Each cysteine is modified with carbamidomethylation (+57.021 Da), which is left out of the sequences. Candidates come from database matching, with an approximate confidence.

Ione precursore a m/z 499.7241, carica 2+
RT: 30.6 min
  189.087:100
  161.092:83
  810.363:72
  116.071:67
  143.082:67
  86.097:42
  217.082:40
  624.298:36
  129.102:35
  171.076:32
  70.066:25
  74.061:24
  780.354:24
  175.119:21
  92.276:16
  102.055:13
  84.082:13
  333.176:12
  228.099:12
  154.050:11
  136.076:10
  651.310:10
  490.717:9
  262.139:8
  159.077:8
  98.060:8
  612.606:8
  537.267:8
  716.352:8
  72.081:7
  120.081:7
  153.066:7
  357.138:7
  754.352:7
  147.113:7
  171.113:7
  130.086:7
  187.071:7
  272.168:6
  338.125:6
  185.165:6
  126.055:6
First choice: STGESGFADK
ID confidence: firm
Close rivals: -
PTMs: none; Theoretical neutral mass: 997.4353 Da; Explained intensity: 59%; Order taken from the database: S1-T2, G3-E4, G6-F7
Assignments: y1 147.113, y2 262.139, y3 333.176, y5 537.267, y6 624.298, y8 810.363, b2 189.087, y1-H2O 129.102, y1-NH3 130.086, b2-H2O 171.076, b3-H2O 228.099, b4-H2O 357.138, a2 161.092, prec-H2O(2+) 490.717, internal TG 159.077, internal GE 187.071, internal ES 217.082, T immonium 74.061, K-NH3 immonium 84.082, E immonium 102.055, F immonium 120.081

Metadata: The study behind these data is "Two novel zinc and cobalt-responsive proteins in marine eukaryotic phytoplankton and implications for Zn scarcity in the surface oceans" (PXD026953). Sample details: organism: Thalassiosira pseudonana; strain: CCMP1335; material: whole cells; treatment: zinc added (no cobalt); time: log phase; medium: EDTA-buffered trace metal seawater medium. The proteins were cleaved with trypsin. Instrument of acquisition: Q Exactive.